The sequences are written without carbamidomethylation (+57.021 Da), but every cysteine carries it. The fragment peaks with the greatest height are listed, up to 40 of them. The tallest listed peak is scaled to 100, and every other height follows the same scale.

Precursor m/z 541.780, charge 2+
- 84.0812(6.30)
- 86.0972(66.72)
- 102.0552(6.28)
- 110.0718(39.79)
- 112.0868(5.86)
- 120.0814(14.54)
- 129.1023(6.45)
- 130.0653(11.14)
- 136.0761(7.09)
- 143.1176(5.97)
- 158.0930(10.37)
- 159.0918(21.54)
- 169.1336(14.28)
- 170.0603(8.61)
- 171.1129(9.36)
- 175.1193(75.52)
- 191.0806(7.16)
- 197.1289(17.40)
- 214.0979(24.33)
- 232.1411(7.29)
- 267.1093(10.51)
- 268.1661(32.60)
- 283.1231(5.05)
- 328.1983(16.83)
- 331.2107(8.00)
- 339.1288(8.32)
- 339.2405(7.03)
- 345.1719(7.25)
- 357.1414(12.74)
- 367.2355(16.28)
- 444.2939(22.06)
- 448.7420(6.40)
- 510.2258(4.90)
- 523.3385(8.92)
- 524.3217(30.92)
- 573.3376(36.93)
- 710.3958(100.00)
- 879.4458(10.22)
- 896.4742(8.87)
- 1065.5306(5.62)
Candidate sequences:
1. WWHEIVGR | 0.99
Mods: none | Formula: C52H71N15O11 | Matched intensity: 62% | Backbone bonds with an ion: 7 of 7 | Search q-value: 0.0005 | Organism: Streptomyces rimosus | Precursor neutral mass: 1081.545 Da | Peptide ends: one end was not made by the enzyme
Assignments: 175.1193 y1 | 232.1411 y2 | 331.2107 y3 | 444.2939 y4 | 573.3376 y5 | 710.3958 y6 | 896.4742 y7 | 448.7420 y7++ | 510.2258 b3 | 158.0930 y1-NH3 | 879.4458 y7-NH3 | 345.1719 a2 | 267.1093 internal HE | 86.0972 imm L/I | 102.0552 imm E | 110.0718 imm H | 112.0868 imm R-NH3 | 159.0918 imm W

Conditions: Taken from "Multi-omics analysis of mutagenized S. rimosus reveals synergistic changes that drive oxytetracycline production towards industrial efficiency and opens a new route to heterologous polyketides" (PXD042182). Source organism: Streptomyces rimosus subsp. rimosus. The proteins underwent trypsin digestion. The measurements were made on Q Exactive HF. Fragment peaks have been charge-reduced to 1+ wherever their charge could be determined.